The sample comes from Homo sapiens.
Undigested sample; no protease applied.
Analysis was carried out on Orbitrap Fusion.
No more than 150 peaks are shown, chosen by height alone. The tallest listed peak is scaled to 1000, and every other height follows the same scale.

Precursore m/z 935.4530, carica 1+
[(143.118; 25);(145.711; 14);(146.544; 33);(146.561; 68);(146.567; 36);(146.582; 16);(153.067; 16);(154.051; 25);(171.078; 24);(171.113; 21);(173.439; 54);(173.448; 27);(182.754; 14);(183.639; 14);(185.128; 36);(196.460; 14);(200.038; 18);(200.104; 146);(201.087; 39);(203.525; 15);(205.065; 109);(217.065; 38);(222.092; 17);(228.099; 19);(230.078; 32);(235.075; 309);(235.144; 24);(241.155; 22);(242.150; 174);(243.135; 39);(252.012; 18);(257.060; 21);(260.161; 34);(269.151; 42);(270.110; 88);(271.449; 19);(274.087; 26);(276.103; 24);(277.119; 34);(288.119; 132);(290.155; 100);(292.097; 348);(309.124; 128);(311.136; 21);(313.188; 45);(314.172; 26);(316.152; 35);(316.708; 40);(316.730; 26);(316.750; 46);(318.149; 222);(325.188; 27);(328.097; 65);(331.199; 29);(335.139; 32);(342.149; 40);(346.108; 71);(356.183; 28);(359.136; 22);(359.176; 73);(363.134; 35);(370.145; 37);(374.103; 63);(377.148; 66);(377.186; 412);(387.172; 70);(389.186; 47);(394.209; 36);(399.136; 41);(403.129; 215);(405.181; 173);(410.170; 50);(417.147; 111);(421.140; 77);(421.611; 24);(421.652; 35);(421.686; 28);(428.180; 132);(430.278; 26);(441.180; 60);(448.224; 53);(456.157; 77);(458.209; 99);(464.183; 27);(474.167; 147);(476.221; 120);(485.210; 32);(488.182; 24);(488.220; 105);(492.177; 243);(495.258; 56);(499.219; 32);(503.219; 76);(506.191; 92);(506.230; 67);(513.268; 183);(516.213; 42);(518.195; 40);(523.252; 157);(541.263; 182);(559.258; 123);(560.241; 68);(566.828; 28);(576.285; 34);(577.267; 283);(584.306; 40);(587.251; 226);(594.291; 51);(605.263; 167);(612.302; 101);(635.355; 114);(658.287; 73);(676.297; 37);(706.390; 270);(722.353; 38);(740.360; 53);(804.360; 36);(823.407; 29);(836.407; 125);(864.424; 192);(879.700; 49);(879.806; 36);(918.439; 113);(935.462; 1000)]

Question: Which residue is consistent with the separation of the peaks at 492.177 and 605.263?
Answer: The gap amounts to 113.086; the matching residue is leucine or isoleucine (L/I) at residue mass 113.084.

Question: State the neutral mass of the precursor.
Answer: Evaluating 1 × (m/z − 1.00728) gives 934.446 Da.

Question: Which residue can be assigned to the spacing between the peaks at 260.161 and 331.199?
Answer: Observed difference: 71.038. Matching residue: alanine (A). Residue mass: 71.037.

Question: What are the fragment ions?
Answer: 260.161 [y2]; 331.199 [y3]; 864.424 [y8]; 201.087 [b2]; 288.119 [b3]; 492.177 [b5]; 605.263 [b6]; 676.297 [b7]; 804.360 [b8]; 242.150 [y2-18]; 313.188 [y3-18]; 417.147 [b4-18]; 428.180 [b5-64]; 474.167 [b5-18]; 541.263 [b6-64]; 587.251 [b6-18]; 612.302 [b7-64]; 658.287 [b7-18]; 740.360 [b8-64]; 464.183 [a5]; 577.267 [a6]

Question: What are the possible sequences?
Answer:
* AESM[+15.9949]GIAQI, probability 0.99

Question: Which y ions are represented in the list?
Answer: y2, y3 and y8.